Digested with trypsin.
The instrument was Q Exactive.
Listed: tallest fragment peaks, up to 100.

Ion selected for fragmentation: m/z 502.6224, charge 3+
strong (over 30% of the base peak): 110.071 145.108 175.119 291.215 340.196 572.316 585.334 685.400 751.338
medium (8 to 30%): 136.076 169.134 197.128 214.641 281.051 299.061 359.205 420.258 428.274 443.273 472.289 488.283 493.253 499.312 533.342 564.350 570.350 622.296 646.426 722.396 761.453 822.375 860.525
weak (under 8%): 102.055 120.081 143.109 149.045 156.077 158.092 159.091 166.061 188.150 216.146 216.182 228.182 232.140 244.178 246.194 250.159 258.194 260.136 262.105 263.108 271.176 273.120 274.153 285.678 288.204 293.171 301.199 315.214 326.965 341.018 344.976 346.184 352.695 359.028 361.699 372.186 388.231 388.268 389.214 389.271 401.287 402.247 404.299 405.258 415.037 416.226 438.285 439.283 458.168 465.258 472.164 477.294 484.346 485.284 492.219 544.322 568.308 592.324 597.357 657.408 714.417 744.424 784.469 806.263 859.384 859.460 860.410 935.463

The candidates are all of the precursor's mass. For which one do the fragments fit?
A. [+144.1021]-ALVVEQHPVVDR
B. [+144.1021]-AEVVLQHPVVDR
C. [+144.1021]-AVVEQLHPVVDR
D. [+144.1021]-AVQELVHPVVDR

Candidate D. A count of matched b and y ions gives 9 for A, 9 for B, 10 for C and 13 for D.

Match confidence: 0.99
Identified fragments: H immonium = 110.071 | y5 = 585.334 | b4 = 572.316 | y1 = 175.119 | b5 = 685.400 | tag ion = 145.108 | b3 = 443.273 | y6 = 722.396 | y4 = 488.283 | y3 = 389.214 | b6 = 784.469 | E immonium = 102.055 | b2 = 315.214 | y5^2 = 293.171 | y1-NH3 = 158.092 | a1 = 188.150 | a4 = 544.322 | y5-NH3 = 568.308 | b1 = 216.146 | a5 = 657.408 | y6-H2O^2 = 352.695 | y3-NH3 = 372.186 | y6^2 = 361.699 | y2-NH3 = 273.120